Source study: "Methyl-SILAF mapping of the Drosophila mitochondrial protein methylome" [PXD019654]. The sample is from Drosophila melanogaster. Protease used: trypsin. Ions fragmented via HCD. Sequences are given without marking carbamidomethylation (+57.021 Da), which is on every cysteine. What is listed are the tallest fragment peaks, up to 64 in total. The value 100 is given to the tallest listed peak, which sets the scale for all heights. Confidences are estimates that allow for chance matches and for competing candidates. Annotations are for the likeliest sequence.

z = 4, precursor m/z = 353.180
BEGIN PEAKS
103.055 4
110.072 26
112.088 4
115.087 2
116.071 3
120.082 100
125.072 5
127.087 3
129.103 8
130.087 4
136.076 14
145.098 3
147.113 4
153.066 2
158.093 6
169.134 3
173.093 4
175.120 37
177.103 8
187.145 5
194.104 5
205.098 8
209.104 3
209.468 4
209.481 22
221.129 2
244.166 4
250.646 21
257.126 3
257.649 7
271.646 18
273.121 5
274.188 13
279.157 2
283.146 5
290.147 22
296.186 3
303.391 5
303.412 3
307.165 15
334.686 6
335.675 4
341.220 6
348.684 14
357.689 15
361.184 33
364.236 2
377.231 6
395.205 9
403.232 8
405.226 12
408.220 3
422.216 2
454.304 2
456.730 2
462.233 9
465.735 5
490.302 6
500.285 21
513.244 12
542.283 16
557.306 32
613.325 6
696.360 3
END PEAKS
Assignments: 175.120 y1 +R; 290.147 y2 +D; 361.184 y3 +A; 462.233 y4 +T; 405.226 b3 +RTF; 542.283 b4 +H; 271.646 b4 2+; 613.325 b5 +A; 307.165 b5 2+; 357.689 b6 2+ +T; 158.093 y1-NH3; 273.121 y2-NH3; 696.360 b6-H2O; 348.684 b6-H2O 2+; 422.216 b7-H2O 2+; 465.735 b8-H2O 2+; 377.231 a3; 145.098 int AT-CO; 173.093 int AT; 209.104 int HA; 110.072 immonium H; 112.088 immonium R-NH3; 120.082 immonium F
Leading candidate: RTFHATFSTADR - 0.99
Modified residues: none
Elemental formula: C61H92N20O19
Monoisotopic mass: 1408.6848 Da
Matched intensity: 56%
From protein: Probable enoyl-CoA hydratase, mitochondrial (Echs1, Q7JR58)
Location: 266-277
Measured neutral mass: 1408.691 Da
Order taken from the database: R1-F3, F7-S8